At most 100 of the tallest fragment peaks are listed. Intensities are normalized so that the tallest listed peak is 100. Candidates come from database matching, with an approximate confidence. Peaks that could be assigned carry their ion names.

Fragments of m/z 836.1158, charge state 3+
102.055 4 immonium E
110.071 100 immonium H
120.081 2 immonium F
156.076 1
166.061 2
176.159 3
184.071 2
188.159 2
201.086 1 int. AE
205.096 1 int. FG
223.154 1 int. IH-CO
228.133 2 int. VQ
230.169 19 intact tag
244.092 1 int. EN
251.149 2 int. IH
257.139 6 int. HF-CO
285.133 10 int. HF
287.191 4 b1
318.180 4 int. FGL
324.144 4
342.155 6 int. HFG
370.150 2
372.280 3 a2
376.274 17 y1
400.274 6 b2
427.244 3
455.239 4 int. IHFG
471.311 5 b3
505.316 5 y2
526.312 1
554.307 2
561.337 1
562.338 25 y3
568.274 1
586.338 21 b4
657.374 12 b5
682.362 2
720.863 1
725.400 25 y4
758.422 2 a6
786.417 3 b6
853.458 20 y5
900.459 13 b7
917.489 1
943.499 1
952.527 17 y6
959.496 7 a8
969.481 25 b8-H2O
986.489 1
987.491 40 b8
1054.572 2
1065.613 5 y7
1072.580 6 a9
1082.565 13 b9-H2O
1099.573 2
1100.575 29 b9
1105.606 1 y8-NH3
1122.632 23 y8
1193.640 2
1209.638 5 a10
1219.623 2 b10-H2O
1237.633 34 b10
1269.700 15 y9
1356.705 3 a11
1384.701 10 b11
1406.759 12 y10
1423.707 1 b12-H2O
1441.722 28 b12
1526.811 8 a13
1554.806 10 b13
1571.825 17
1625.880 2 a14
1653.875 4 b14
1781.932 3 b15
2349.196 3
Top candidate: [TMT6plex]-GIADAENSIHFGLVQYGEK[TMT6plex] (99%)
PTMs: a TMT 6/10/11-plex tag on the N-terminus and a TMT 6/10/11-plex tag on K19; Precursor mass error: -0.5 ppm; Cleavages seen: 18 of 18; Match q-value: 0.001; Source protein: Uncharacterized protein (NEMVEDRAFT_v1g207976, A7S7G8); Measured neutral mass: 2505.326 Da; Cleavage: one end was not made by the enzyme; Residues the ladder does not order: none

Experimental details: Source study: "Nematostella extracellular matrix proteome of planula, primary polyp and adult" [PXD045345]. Sample source (organism): Nematostella vectensis. Experimental condition: material: decellularized mesoglea (extracellular matrix). Proteins were subjected to digestion with trypsin. Tandem mass spectra were obtained on Q Exactive.